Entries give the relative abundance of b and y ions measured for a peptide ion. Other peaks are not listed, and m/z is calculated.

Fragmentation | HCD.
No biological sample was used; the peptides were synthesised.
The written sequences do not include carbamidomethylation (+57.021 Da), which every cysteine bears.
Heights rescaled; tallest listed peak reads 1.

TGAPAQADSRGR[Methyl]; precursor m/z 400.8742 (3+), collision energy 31
675.35 <0.01> y6
550.28 <0.26> y11^2
521.77 <0.13> y10^2
489.29 <0.06> y4
486.25 <1.00> y9^2
437.73 <0.44> y8^2
402.21 <0.16> y7^2
338.18 <0.04> y6^2
302.66 <0.01> y5^2
245.15 <0.33> y4^2
230.11 <0.06> b3
159.08 <0.44> b2

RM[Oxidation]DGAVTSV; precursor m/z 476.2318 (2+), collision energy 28
834.38 <0.25> b8
747.35 <0.66> b7
646.30 <1.00> b6
547.23 <0.53> b5
476.27 <0.08> y5
419.17 <0.07> b3
374.18 <0.17> b7^2
323.65 <0.03> b6^2
306.17 <0.16> y3
205.12 <0.75> y2
118.09 <0.27> y1

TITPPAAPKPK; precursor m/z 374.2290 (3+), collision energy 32
805.49 <0.03> y8
708.44 <1.00> y7
611.39 <0.24> y6
581.33 <0.02> b6
540.35 <0.21> y5
510.29 <0.02> b5
469.31 <0.44> y4
453.77 <0.01> y9^2
413.24 <0.02> b4
403.25 <0.61> y8^2
372.26 <0.07> y3
354.72 <0.50> y7^2
316.19 <0.04> b3
244.17 <0.76> y2
235.16 <0.07> y4^2
215.14 <0.32> b2
147.11 <0.07> y1